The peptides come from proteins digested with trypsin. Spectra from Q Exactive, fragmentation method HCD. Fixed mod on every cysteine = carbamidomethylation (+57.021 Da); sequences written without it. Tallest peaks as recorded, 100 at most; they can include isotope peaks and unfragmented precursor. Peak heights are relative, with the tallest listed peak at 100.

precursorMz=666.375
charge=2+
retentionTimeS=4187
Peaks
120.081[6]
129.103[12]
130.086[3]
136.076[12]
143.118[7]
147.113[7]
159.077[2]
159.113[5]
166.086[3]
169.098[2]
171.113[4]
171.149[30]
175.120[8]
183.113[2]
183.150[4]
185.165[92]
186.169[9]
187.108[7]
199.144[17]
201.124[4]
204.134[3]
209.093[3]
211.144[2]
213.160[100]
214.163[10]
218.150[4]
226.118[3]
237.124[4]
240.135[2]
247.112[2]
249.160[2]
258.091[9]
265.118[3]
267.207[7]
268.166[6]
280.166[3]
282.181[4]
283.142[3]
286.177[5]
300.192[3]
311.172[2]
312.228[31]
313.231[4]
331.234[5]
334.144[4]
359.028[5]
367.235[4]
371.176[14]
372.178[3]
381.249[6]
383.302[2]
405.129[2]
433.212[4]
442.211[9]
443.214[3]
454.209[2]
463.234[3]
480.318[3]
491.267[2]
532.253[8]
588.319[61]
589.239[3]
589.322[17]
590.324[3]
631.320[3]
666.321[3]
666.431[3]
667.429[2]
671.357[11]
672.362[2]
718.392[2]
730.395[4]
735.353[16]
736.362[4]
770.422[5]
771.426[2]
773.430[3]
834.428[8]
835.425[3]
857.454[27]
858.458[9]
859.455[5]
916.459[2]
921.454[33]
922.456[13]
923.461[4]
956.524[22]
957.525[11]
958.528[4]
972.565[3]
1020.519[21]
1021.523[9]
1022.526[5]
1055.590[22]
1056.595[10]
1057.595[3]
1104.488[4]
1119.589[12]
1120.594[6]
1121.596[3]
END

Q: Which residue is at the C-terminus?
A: The residue is lysine (K).

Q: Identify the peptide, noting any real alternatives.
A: LVVVSVM(+15.99)PCLAK
Confidence: confident, 99%

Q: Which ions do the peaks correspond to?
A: 129.103 y1-H2O; 130.086 y1-NH3; 147.113 y1; 159.113 internal-VS-CO; 169.098 internal-VS-H2O; 171.149 internal-VV-CO; 185.165 a2; 186.169 a2 M+1; 187.108 internal-VS; 199.144 internal-VV; 201.124 y2-NH3; 213.160 b2; 214.163 b2 M+1; 218.150 y2; 247.112 internal-VM(+15.99); 258.091 internal-PC; 268.166 internal-VVS-H2O; 286.177 internal-VVS; 312.228 b3; 313.231 b3 M+1; 331.234 y3; 334.144 internal-SVM(+15.99); 371.176 internal-PCL; 372.178 internal-PCL M+1; 405.129 internal-M(+15.99)PC; 433.212 internal-VSVM(+15.99); 442.211 internal-PCLA; 443.214 internal-PCLA M+1; 480.318 b5-H2O; 491.267 y4; 588.319 y5; 589.322 y5 M+1; 590.324 y5 M+2; 671.357 y6-CH4SO; 672.362 y6-CH4SO M+1; 735.353 y6; 736.362 y6 M+1; 770.422 y7-CH4SO; 771.426 y7-CH4SO M+1; 834.428 y7; 835.425 y7 M+1; 857.454 y8-CH4SO; 858.458 y8-CH4SO M+1; 859.455 y8-CH4SO M+2; 921.454 y8; 922.456 y8 M+1; 923.461 y8 M+2; 956.524 y9-CH4SO; 957.525 y9-CH4SO M+1; 958.528 y9-CH4SO M+2; 1020.519 y9; 1021.523 y9 M+1; 1022.526 y9 M+2; 1055.590 y10-CH4SO; 1056.595 y10-CH4SO M+1; 1057.595 y10-CH4SO M+2; 1119.589 y10; 1120.594 y10 M+1; 1121.596 y10 M+2

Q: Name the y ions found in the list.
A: y1, y2, y3, y4, y5, y6, y7, y8, y9 and y10.

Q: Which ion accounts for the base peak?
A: At m/z 213.160: b2, corresponding to the first 2 residues (LV), charge 1+.

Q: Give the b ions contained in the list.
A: b2 and b3.

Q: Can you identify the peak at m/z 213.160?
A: The signal at m/z 213.160 is annotated b2: the first 2 residues (LV), charge 1+.